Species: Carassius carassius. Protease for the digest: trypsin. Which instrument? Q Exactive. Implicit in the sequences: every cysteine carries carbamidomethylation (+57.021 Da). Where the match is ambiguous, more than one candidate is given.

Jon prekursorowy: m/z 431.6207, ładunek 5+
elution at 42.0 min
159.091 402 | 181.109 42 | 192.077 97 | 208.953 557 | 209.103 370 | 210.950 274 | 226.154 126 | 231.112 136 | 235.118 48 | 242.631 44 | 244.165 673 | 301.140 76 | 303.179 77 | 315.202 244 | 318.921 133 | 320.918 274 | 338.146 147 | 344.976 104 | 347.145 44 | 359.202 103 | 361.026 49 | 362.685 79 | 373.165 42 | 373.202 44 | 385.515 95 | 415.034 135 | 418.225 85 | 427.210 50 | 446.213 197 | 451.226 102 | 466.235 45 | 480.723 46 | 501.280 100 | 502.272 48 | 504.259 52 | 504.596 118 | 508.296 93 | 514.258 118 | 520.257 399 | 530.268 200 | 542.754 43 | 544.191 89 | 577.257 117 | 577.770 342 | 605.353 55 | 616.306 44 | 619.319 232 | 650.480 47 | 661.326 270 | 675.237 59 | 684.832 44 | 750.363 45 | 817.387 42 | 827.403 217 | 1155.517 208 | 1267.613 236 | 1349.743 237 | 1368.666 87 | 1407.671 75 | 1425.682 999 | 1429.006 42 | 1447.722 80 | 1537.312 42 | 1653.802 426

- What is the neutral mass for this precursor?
  2153.067 Da. Working: subtract the proton mass 1.00728 from the m/z, then multiply by 5.

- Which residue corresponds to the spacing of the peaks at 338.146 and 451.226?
  A residue mass of 113.084, that of leucine or isoleucine (L/I), matches the observed gap of 113.080.

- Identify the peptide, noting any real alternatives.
    AHELKEHN[Deamidated]GHITGIDWAPK | good

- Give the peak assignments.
  244.165 = y_2 +PK, 315.202 = y_3 +A, 501.280 = y_4 +W, 616.306 = y_5 +D, 209.103 = b_2 +AH, 338.146 = b_3 +E, 451.226 = b_4 +L, 480.723 = b_8^2, 577.770 = b_10^2 +GH, 385.515 = b_10^3, 1267.613 = b_11 +I, 1368.666 = b_12 +T, 684.832 = b_12^2, 1425.682 = b_13 +G, 1653.802 = b_15 +ID, 827.403 = b_15^2, 226.154 = y_2-H2O, 242.631 = y_4-NH3^2, 1407.671 = b_13-H2O, 181.109 = a_2, 159.091 = imm W

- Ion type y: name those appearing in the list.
  y2, y3, y4 and y5.

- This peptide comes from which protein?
  Actin-related protein 2/3 complex subunit (LOC113085602, A0A6P6NRC6, Carassius auratus), residues 45 to 63.